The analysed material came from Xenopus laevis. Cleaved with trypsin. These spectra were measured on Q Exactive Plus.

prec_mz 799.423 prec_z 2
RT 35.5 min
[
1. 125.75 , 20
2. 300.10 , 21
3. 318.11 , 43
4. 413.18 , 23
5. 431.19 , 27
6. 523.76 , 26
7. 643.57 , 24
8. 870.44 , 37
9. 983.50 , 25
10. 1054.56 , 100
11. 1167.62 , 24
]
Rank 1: EMGLIAITAHQTQGK
Conf.: 0.90
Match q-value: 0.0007
Organism: Xenopus laevis
Neutral mass: 1596.831 Da
Residues the ladder does not order: E1-G3, A6-I7, T8-K15
Fragment ions: y8 = 870.44, y10 = 1054.56, b3 = 318.11, b4 = 431.19, b3-H2O = 300.10, b4-H2O = 413.18